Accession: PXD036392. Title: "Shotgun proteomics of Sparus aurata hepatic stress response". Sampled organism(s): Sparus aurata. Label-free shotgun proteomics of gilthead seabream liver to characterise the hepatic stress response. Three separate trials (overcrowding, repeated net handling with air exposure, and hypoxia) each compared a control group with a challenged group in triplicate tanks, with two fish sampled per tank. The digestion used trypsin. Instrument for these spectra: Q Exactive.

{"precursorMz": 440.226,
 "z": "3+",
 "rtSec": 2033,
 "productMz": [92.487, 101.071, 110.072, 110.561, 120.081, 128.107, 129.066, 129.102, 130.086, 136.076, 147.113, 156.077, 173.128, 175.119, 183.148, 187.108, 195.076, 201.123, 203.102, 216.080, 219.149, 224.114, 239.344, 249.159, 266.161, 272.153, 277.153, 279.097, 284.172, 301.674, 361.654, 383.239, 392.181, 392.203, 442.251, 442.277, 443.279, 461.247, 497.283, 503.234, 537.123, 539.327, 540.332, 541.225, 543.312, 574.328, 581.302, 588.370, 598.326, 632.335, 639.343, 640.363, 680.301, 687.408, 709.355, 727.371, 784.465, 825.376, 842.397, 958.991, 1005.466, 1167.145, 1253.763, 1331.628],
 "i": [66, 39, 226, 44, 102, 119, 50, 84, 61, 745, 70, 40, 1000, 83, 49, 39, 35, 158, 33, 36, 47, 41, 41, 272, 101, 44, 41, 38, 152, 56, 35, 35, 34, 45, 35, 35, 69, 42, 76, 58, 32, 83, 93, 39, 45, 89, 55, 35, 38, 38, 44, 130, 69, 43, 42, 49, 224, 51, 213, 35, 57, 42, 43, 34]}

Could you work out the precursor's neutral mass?
1317.656 Da, the result of (m/z minus 1.00728) times 3.

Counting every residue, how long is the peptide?
Its length is 11 residues.

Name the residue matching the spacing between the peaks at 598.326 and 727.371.
The spacing of 129.045 matches glutamate (E), whose residue mass is 129.043.

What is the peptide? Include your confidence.
SILYDEQSVHK
Confidence in the match: 99%
Competing matches: -

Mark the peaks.
147.113 [y1], 284.172 [y2], 383.239 [y3], 598.326 [y5], 727.371 [y6], 842.397 [y7], 1005.466 [y8], 503.234 [y8^2], 201.123 [b2], 129.102 [y1-H2O], 130.086 [y1-NH3], 266.161 [y2-H2O], 581.302 [y5-NH3], 709.355 [y6-H2O], 825.376 [y7-NH3], 173.128 [a2], 187.108 [internal SV], 249.159 [internal LY-CO], 277.153 [internal LY], 279.097 [internal YD], 392.181 [internal LYD], 101.071 [imm Q], 110.072 [imm H], 136.076 [imm Y]

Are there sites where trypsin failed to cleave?
None were missed.

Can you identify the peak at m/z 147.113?
mz=147.113; ion=y1; description=the last residue (K), charge 1+

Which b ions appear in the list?
b2.